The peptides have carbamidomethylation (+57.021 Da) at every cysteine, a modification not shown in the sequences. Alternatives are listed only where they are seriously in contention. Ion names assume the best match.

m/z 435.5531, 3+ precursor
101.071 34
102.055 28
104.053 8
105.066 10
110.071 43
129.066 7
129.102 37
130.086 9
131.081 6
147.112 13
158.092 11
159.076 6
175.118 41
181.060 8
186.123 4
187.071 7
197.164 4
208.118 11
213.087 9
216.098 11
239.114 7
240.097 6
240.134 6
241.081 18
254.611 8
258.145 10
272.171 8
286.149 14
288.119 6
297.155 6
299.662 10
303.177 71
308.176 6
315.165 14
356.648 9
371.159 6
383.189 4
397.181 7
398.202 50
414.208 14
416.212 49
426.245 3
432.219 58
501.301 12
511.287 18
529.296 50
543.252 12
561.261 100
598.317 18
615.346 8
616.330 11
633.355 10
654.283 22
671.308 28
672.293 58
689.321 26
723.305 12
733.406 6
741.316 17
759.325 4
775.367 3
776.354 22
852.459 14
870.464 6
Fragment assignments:
* 561.261 = y4
* 303.177 = y2
* 672.293 = y5-17
* 432.219 = y3
* 398.202 = b4-18
* 529.296 = b5
* 416.212 = b4
* 175.118 = y1
* 101.071 = imm(Q)
* 671.308 = y5-18
* 102.055 = imm(E)
* 689.321 = y5
* 776.354 = y6
* 511.287 = b5-18
* 598.317 = b6-18
* 286.149 = y2-17
* 315.165 = b3
* 414.208 = y3-18
* 543.252 = y4-18
* 501.301 = a5
* 616.330 = b6
* 216.098 = internal-SQ
* 158.092 = y1-17
* 299.662 = b6-18^2+
* 187.071 = internal-GE
* 288.119 = internal-GET
* 297.155 = b3-18
* 159.076 = internal-GE-28
* 759.325 = y6-17
* 186.123 = b2
Call: KGETLSQEEQR
Certainty: 99%
Molecular formula: C52H89N17O22 | Precursor mass error: +0.5 ppm | Share of listed intensity explained: 69% | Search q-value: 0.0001 | From protein: Choline/ethanolamine kinase (CHKB, Q9Y259) | Measured neutral mass: 1303.637 Da

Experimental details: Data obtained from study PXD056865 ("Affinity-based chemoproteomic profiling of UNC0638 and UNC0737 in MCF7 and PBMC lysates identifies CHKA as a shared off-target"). The sample was taken from Homo sapiens. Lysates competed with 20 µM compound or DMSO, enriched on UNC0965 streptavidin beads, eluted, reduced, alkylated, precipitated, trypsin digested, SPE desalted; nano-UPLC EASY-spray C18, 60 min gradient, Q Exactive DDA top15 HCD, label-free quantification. The sample: strain: peripheral blood mononuclear cells; material: whole cell lysate; extract: affinity pull-down on immobilised UNC0965 (biotinylated UNC0638). Digestion enzyme: trypsin. These spectra were measured on Q Exactive. Fragment m/z values are singly charged equivalents where a charge could be assigned, and as recorded otherwise.